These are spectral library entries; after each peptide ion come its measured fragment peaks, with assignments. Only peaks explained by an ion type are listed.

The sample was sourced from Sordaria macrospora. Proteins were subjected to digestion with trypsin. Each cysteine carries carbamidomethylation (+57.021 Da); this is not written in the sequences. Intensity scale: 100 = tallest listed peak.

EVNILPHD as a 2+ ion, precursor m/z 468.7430
70.066 / 15 (imm. P)
72.081 / 25 (imm. V)
84.045 / 9 (imm. E-H2O)
86.097 / 48 (imm. L/I)
87.056 / 13 (imm. N)
88.040 / 4 (imm. D)
102.055 / 12 (a1+)
110.071 / 17 (imm. H)
200.139 / 17 (int. NI-CO)
201.123 / 60 (a2+)
211.107 / 27 (b2-H2O+)
228.134 / 10 (int. NI)
229.117 / 9 (b2+)
235.119 / 34 (int. PH)
253.093 / 5 (y2-H2O+)
271.103 / 68 (y2+)
325.150 / 46 (b3-H2O+)
341.216 / 5 (int. NIL)
343.160 / 6 (b3+)
348.200 / 6 (int. LPH)
350.146 / 10 (y3-H2O+)
368.156 / 100 (y3+)
393.213 / 9 (b7-H2O++)
481.239 / 27 (y4+)
594.325 / 6 (y5+)
708.363 / 8 (y6+)
ID confidence: 0.99

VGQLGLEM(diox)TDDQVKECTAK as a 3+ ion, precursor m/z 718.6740
171.112 / 9 (int. LG)
186.087 / 16 (int. GQ)
218.150 / 7 (y2+)
257.160 / 9 (a3+)
285.155 / 70 (b3+)
293.081 / 7 (int. EM(diox))
299.171 / 7 (int. GQL)
319.198 / 6 (y3+)
398.240 / 6 (b4+)
479.229 / 14 (y4+)
608.271 / 19 (y5+)
736.366 / 34 (y6+)
785.330 / 5 (y13-NH3++)
835.426 / 8 (y7+)
850.383 / 6 (y14++)
870.379 / 7 (y15-NH3++)
935.424 / 10 (y16++)
963.488 / 9 (y8+)
1078.521 / 16 (y9+)
1193.536 / 11 (y10+)
1294.606 / 29 (y11+)
1457.608 / 40 (y12+)
1568.650 / 27 (y13-H2O+)
1586.647 / 47 (y13+)
1756.767 / 100 (y15+)
ID confidence: 0.85

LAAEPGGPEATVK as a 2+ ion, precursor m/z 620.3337
86.095 / 18 (imm. L/I)
129.102 / 3 (y1-H2O+)
143.081 / 4 (int. AA)
147.113 / 4 (y1+)
155.082 / 1 (int. PG)
157.134 / 13 (a2+)
173.092 / 5 (int. AT)
185.128 / 38 (b2+)
201.087 / 14 (int. AE)
256.165 / 29 (b3+)
272.124 / 7 (int. AAE)
298.140 / 2 (int. AEP)
314.170 / 2 (y6-NH3++)
357.213 / 8 (a4+)
385.207 / 8 (b4+)
418.266 / 4 (y4+)
428.232 / 30 (y9++)
438.197 / 3 (int. PGGPE)
509.235 / 4 (int. PGGPEA)
644.363 / 6 (y6+)
701.384 / 5 (y7+)
758.405 / 12 (y8+)
837.448 / 7 (y9-H2O+)
855.453 / 100 (y9+)
966.485 / 5 (y10-H2O+)
984.493 / 4 (y10+)
1055.538 / 9 (y11+)
1126.563 / 1 (y12+)
ID confidence: 0.99

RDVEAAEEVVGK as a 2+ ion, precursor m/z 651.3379
129.102 / 31 (y1-H2O+)
130.086 / 9 (y1-NH3+)
147.113 / 24 (y1+)
186.124 / 18 (y2-H2O+)
187.108 / 2 (y2-NH3+)
204.134 / 77 (y2+)
272.135 / 4 (b2+)
303.202 / 38 (y3+)
386.184 / 7 (b7++)
402.272 / 9 (y4+)
450.711 / 10 (b8++)
500.248 / 10 (b4+)
531.314 / 3 (y5+)
571.285 / 4 (b5+)
771.360 / 27 (b7+)
872.407 / 4 (a8+)
900.404 / 100 (b8+)
971.475 / 18 (a9+)
982.448 / 4 (b9-NH3+)
999.472 / 75 (b9+)
1098.544 / 57 (b10+)
1127.570 / 4 (y11-H2O+)
1155.561 / 20 (b11+)
ID confidence: 0.99